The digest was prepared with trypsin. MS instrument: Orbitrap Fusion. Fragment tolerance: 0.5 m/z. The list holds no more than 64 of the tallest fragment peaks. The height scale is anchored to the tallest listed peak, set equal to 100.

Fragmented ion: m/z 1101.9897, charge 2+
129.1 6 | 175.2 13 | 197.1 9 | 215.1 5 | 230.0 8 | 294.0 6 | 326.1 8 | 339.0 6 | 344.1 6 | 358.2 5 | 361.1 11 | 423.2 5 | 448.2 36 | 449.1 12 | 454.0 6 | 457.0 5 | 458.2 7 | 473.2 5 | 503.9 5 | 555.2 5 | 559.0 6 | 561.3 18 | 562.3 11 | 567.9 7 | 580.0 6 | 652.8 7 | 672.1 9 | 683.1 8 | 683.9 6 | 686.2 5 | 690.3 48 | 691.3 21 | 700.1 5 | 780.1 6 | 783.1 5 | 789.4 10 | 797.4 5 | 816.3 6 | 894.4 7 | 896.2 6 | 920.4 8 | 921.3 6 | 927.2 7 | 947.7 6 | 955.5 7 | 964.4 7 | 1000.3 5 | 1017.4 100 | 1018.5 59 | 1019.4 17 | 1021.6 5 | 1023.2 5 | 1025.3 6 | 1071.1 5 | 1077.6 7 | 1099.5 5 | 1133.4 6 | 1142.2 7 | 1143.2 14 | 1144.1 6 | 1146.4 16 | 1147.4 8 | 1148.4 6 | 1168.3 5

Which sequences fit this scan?
ELNDNNNDQEPMVELSWR
Estimated probability: 0.99

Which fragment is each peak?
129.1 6 none | 175.2 13 y1 | 197.1 9 none | 215.1 5 a2 | 230.0 8 none | 294.0 6 none | 326.1 8 none | 339.0 6 b3-H2O | 344.1 6 y2-NH3 | 358.2 5 none | 361.1 11 y2 | 423.2 5 none | 448.2 36 y3 | 449.1 12 y3 iso1 | 454.0 6 b4-H2O | 457.0 5 none | 458.2 7 none | 473.2 5 none | 503.9 5 none | 555.2 5 none | 559.0 6 none | 561.3 18 y4 | 562.3 11 none | 567.9 7 none | 580.0 6 none | 652.8 7 none | 672.1 9 a6 | 683.1 8 b6-NH3 | 683.9 6 none | 686.2 5 none | 690.3 48 y5 | 691.3 21 y5 iso1 | 700.1 5 b6 | 780.1 6 none | 783.1 5 none | 789.4 10 y6 | 797.4 5 none | 816.3 6 none | 894.4 7 none | 896.2 6 none | 920.4 8 y7 | 921.3 6 none | 927.2 7 none | 947.7 6 none | 955.5 7 none | 964.4 7 none | 1000.3 5 none | 1017.4 100 y8 | 1018.5 59 y8 iso1 | 1019.4 17 none | 1021.6 5 none | 1023.2 5 none | 1025.3 6 none | 1071.1 5 none | 1077.6 7 none | 1099.5 5 none | 1133.4 6 none | 1142.2 7 none | 1143.2 14 none | 1144.1 6 none | 1146.4 16 y9 | 1147.4 8 y9 iso1 | 1148.4 6 none | 1168.3 5 b10-H2O